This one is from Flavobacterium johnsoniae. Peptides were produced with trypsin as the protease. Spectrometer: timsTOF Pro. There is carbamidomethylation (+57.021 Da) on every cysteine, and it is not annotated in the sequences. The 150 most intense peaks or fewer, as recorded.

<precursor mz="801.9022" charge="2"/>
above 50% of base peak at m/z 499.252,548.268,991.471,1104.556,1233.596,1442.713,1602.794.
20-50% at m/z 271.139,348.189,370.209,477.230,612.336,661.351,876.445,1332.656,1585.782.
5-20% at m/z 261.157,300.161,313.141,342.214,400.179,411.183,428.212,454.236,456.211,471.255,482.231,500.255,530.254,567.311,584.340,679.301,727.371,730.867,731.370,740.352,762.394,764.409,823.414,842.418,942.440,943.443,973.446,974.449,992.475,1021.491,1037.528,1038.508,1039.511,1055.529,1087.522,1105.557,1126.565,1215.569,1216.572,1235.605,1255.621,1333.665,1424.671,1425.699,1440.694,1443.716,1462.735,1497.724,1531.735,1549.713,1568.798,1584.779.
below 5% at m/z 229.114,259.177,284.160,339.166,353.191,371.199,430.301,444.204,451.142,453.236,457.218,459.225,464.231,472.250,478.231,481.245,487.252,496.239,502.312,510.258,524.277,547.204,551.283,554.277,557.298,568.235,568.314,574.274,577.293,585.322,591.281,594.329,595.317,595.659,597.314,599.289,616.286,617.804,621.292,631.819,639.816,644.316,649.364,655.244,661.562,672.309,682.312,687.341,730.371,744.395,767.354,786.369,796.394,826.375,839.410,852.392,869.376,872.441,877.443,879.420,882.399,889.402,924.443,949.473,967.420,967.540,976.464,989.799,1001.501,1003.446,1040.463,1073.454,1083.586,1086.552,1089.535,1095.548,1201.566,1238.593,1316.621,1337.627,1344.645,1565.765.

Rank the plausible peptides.
AAQVELDNTLAESNK
Reliability: very high

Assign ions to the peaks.
y2 (261.157); y3 (348.189); y4 (477.230); y5 (548.268); y6 (661.351); y7 (762.394); y8 (876.445); y9 (991.471); y9^2 (496.239); y10 (1104.556); y11 (1233.596); y12 (1332.656); y13^2 (730.867); b3 (271.139); b4 (370.209); b5 (499.252); b6 (612.336); b7 (727.371); b10 (1055.529); b11 (1126.565); b12 (1255.621); y4-18 (459.225); y5-18 (530.254); y7-18 (744.395); y9-18 (973.446); y10-18 (1086.552); y10-17 (1087.522); y11-17 (1216.572); y13-18 (1442.713); b5-18 (481.245); b5-17 (482.231); b6-18 (594.329); b6-17 (595.317); b9-18 (924.443); b10-18 (1037.528); b10-17 (1038.508); b12-17 (1238.593); a4 (342.214); a5 (471.255); a6 (584.340); p (1602.794); internal AQVE (428.212); y4+i (478.231); b5+i (500.255); y13^2+i (731.370); y8+i (877.443); y9-18+i (974.449); y9+i (992.475); b10-17+i (1039.511); y10+i (1105.557); y12+i (1333.665); y13-18+i (1443.716)

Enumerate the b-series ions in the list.
b3, b4, b5, b6, b7, b10, b11 and b12.

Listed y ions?
y2, y3, y4, y5, y6, y7, y8, y9, y10, y11, y12 and y13.